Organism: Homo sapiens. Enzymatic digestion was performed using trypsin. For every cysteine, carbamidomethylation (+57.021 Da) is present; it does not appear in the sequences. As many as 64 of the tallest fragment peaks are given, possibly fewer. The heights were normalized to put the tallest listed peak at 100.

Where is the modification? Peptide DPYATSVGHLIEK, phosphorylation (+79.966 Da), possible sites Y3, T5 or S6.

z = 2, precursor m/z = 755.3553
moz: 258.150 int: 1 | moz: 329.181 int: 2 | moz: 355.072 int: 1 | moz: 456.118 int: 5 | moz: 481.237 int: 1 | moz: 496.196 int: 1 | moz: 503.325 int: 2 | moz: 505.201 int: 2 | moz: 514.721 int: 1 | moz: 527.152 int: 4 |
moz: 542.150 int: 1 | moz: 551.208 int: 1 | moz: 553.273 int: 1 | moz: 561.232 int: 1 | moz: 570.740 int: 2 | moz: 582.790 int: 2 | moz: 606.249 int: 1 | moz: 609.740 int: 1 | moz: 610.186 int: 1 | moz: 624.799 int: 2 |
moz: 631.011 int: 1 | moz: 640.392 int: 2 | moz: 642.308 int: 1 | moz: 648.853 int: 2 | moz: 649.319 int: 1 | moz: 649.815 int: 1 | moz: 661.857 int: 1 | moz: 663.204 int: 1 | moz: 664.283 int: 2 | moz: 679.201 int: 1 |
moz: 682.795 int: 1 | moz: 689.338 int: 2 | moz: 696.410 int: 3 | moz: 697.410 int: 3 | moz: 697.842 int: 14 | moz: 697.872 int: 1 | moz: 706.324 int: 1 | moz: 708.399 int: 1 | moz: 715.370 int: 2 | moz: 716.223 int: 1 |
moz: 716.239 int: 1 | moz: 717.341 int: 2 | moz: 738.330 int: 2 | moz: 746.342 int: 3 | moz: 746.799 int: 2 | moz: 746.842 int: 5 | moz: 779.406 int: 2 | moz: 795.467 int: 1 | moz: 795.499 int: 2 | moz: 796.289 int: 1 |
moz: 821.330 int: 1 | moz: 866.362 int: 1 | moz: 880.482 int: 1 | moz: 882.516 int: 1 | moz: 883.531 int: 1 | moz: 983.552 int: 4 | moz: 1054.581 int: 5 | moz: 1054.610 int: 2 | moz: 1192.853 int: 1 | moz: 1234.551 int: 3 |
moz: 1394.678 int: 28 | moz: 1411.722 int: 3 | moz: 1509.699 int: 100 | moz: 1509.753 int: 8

On the basis of b3 at 456.118, b4 at 527.152 and y10 at 1054.581, the site that fits is Y3, not T5. b3 at 456.118, b4 at 527.152 and y10 at 1054.581 can be explained by Y3 but not by S6. The location is Y3: DPY(+79.97)ATSVGHLIEK.

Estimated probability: 0.99
Matched peaks: 696.41 = y6, 795.47 = y7, 882.52 = y8, 983.55 = y9, 1054.58 = y10, 649.32 = y11^2+, 1394.68 = y12, 697.84 = y12^2+, 456.12 = b3, 527.15 = b4, 561.23 = b10^2+, 1234.55 = b11, 258.15 = y2-H2O, 689.34 = y12-NH3^2+, 610.19 = b5-H2O, 796.29 = b7-H2O, 746.34 = precursor-H2O^2+, 746.84 = precursor-NH3^2+, 1509.70 = precursor, 649.82 = y11^2+ M+1